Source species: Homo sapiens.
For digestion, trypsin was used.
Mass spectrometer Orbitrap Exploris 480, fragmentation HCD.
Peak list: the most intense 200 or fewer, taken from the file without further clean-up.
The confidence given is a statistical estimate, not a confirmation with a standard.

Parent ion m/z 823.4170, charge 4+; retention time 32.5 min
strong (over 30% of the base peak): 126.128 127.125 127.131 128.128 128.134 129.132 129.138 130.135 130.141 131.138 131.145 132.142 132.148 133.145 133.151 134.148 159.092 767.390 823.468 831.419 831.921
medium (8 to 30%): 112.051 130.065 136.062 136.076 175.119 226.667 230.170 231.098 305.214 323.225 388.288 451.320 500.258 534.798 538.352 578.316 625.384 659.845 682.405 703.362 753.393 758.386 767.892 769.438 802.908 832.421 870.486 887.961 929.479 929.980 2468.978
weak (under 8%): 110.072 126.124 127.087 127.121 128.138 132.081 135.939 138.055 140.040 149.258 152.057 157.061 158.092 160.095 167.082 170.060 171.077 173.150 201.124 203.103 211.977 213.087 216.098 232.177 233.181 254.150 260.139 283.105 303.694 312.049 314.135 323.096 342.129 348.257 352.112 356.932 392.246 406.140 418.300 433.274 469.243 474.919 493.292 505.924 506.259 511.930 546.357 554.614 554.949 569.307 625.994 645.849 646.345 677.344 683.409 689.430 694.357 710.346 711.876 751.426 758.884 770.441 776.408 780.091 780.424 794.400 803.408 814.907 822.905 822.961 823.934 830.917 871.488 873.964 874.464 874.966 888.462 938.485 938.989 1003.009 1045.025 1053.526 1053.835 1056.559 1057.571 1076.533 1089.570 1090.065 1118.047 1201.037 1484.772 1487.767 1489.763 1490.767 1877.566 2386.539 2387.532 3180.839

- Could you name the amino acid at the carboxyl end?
  It is lysine (K).

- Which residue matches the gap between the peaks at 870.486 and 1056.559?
  Observed 186.073, residue mass 186.079, matched to tryptophan (W).

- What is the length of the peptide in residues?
  Peptide length = 24 residues.

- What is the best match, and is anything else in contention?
  [TMTpro]-RVEHNQSYSQAGITETEWTSGSSK[TMTpro]
Assignment confidence: 0.99

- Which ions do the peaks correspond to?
  imm H at 110.07; reporter at 126.12; reporter at 126.13; reporter at 127.12; reporter at 127.13; reporter at 127.13; reporter at 128.13; reporter at 128.13; reporter at 128.14; reporter at 129.13; reporter at 129.14; reporter at 130.14; reporter at 130.14; reporter at 131.14; reporter at 131.15; reporter at 132.14; reporter at 132.15; reporter at 133.15; reporter at 133.15; reporter at 134.15; imm Y at 136.08; imm W at 159.09; imm W+i at 160.10; internal TE-28 at 203.10; internal TE-18 at 213.09; internal QS at 216.10; internal TE at 231.10; whole tag at 305.21; y1 at 451.32; b9^3 at 469.24; b10^3 at 511.93; b6^2 at 534.80; y2 at 538.35; b12^3 at 554.61; b12^3+i at 554.95; b7-18^2 at 569.31; b7^2 at 578.32; y3 at 625.38; b14^3 at 625.99; b8^2 at 659.85; y4 at 682.41; y4+i at 683.41; b3 at 689.43; b9-18^2 at 694.36; b9^2 at 703.36; y5-18 at 751.43; b10-18^2 at 758.39; b10-18^2+i at 758.88; b10^2 at 767.39; b10^2+i at 767.89; y5 at 769.44; y5+i at 770.44; b11-17^2 at 794.40; b11^2 at 802.91; b11^2+i at 803.41; b12^2 at 831.42; b12^2+i at 831.92; b12^2+2i at 832.42; y6 at 870.49; y6+i at 871.49; b13^2 at 887.96; b13^2+i at 888.46; b14-18^2 at 929.48; b14-18^2+i at 929.98; b14^2 at 938.49; b14^2+i at 938.99; b15^2 at 1003.01; b16-17^2 at 1045.03; b16^2 at 1053.53; y7 at 1056.56; y7+i at 1057.57; b17^2 at 1118.05

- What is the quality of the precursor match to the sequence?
  Referenced to the computed m/z of 823.4188, the error is -2.2 ppm.